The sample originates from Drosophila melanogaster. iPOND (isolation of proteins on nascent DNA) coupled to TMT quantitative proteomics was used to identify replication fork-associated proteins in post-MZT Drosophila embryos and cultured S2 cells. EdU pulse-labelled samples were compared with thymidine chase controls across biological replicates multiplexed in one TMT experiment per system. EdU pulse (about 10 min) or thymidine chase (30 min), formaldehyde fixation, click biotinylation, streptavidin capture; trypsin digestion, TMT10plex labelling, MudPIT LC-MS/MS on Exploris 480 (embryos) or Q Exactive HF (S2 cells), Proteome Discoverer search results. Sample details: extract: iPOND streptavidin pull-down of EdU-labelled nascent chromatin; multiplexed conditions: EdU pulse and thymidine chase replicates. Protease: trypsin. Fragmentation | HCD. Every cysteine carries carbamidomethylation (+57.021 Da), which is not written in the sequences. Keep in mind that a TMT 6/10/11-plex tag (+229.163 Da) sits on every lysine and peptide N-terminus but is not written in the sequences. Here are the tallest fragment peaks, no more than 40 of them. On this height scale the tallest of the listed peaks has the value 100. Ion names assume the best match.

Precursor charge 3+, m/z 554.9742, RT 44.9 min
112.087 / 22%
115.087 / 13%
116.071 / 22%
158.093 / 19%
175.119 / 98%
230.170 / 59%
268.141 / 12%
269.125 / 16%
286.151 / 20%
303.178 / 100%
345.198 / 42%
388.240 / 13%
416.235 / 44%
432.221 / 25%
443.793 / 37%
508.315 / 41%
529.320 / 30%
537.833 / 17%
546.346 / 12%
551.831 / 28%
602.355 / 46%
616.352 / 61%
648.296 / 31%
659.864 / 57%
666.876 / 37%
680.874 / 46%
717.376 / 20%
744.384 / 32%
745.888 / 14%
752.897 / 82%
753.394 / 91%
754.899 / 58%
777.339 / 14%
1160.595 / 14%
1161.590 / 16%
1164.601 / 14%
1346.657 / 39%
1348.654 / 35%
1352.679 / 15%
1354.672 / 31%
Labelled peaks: y1 175.12, y2 303.18, y3 432.22, y5 648.30, y6 777.34, y9^2 659.86, b1 345.20, b2 416.24, b3 529.32, b4^2 443.79, b5^2 508.32, b6^2 551.83, b7^2 616.35, b8^2 680.87, y1-NH3 158.09, y2-NH3 286.15, a2 388.24, immonium R-NH3 112.09, intact tag 230.17
ID: DAIKESEEQR
Match confidence: 0.99
Bond coverage: 9 of 9 | Protein's organism: Drosophila melanogaster | Neutral mass: 1661.901 Da | Order not shown by the fragments: none